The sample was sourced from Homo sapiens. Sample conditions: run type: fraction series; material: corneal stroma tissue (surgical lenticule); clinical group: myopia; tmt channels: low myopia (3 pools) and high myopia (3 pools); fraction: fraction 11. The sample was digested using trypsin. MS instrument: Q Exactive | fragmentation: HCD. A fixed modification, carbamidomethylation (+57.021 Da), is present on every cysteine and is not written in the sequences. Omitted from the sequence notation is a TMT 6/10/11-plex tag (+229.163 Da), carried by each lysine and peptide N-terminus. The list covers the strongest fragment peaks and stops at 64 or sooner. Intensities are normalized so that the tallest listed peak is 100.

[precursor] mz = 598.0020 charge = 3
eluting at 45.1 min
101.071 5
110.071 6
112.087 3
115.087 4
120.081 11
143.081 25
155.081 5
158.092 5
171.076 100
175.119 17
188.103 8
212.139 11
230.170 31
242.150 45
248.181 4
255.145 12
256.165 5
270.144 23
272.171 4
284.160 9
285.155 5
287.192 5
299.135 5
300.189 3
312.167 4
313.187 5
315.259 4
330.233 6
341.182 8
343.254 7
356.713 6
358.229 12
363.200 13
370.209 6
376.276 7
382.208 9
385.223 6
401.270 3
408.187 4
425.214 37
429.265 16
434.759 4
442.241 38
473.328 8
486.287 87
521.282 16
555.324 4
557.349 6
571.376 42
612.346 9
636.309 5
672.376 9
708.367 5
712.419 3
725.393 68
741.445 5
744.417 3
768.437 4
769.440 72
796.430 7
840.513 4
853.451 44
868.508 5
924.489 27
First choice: GAAGLP(ox)GVAGAP(ox)GLP(ox)GPR (likely, 75%); or something unlisted (long shot, 25%)
Neutral mass: 1790.984 Da
Ions assigned:
175.12: y1
272.17: y2
442.24: y4
555.32: y5
612.35: y6
725.39: y7
363.20: y7 2+
796.43: y8
853.45: y9
924.49: y10
287.19: b1
358.23: b2
429.27: b3
486.29: b4
712.42: b6
769.44: b7
868.51: b8
158.09: y1-NH3
255.15: y2-NH3
312.17: y3-NH3
425.21: y4-NH3
708.37: y7-NH3
330.23: a2
401.27: a3
741.45: a7
840.51: a8
115.09: int AA-CO
143.08: int AA
155.08: int GP
171.08: int P(ox)G
242.15: int AGL
270.14: int P(ox)GV
284.16: int GLP(ox)
285.16: int GVAG
299.14: int GAP(ox)G
313.19: int AAGL
341.18: int GLP(ox)G
112.09: imm. R-NH3
230.17: intact tag